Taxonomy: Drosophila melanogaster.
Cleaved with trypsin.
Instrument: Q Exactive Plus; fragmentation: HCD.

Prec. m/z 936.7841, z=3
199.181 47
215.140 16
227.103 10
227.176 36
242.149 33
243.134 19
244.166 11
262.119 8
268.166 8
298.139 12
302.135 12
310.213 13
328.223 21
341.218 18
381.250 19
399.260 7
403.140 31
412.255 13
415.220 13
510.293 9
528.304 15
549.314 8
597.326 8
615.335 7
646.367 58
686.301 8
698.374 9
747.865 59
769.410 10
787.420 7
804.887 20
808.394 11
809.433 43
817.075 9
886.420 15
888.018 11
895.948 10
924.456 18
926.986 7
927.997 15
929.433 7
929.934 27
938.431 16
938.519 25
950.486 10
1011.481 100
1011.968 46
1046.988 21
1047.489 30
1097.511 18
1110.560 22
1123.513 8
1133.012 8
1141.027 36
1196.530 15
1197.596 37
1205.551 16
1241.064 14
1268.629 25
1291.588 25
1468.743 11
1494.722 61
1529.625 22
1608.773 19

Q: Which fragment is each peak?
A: y2 +GR[+10.0083] (242.15), y3 +V (341.22), y4 +A (412.26), y5 +H (549.31), y6 +P (646.37), y7 +Y (809.43), y8 +D (924.46), y9 +S (1011.48), y10 +V (1110.56), y11 +S (1197.60), y12 +A (1268.63), y14 +PE (1494.72), y14^2 (747.87), y15 +N (1608.77), y15^2 (804.89), y16^2 +Y (886.42), y17^2 +S (929.93), y19^2 +AY (1046.99), y20^2 +T (1097.51), y21^2 +S (1141.03), y22^2 +E (1205.55), y23^2 +A (1241.06), y24^2 +T (1291.59), b2 +LL (227.18), b3 +T (328.22), b4 +A (399.26), b5 +E (528.30), b6 +S (615.34), b8 +TA (787.42), b9 +Y (950.49), b3-H2O (310.21), b4-H2O (381.25), b5-H2O (510.29), b6-H2O (597.33), b7-H2O (698.37), b8-H2O (769.41), a2 (199.18), int(LT) (215.14), int(PE) (227.10), int(PEA) (298.14), int(TAE) (302.14), int(LTAE) (415.22), y19^2 isotope (1047.49)

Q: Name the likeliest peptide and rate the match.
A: LLTAESTAYSYNPEASVSDYPHAVGR[+10.0083], probability 99%

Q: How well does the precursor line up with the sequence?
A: The expected m/z is 936.7832, making the error +1.0 ppm.

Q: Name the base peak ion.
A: m/z 1011.481 corresponds to y9, i.e. the last 9 residues (SDYPHAVGR), charge 1+.

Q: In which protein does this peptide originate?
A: Dolichyl-diphosphooligosaccharide--protein glycosyltransferase 48 kDa subunit (Ost48, Q24319), residues 197 to 222.